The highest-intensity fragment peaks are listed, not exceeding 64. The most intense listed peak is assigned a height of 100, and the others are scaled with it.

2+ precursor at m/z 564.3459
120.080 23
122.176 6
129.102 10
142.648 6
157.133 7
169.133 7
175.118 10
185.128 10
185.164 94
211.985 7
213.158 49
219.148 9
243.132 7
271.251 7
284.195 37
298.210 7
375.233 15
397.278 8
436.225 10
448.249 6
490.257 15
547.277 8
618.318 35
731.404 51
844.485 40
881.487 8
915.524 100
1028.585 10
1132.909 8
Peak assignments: 175.118 (y1), 375.233 (y3), 490.257 (y4), 618.318 (y5), 731.404 (y6), 844.485 (y7), 915.524 (y8), 213.158 (b2), 284.195 (b3), 397.278 (b4), 185.164 (a2), 157.133 (int. IA-CO), 185.128 (int. IA), 298.210 (int. IAL)
Call: VIALLQDLSR
Match confidence: 90%
Chemical formula: C50H90N14O15
Intensity explained: 78%
Protein: Rho-GAP domain-containing protein (CELE_Y92H12BL.7, A0A5S9MQG4)
Species: Caenorhabditis elegans
Precursor neutral mass: 1126.677 Da
Residues whose order the peaks leave open: V1-I2, L8-S9

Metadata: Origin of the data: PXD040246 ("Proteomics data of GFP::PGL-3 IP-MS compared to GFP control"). Source organism: Caenorhabditis elegans. Experimental condition: material: embryos; treatment: heat stress (26 °C); extract: GFP-Trap immunoprecipitation. The digesting enzyme was trypsin. These are HCD spectra acquired on Orbitrap Exploris 480.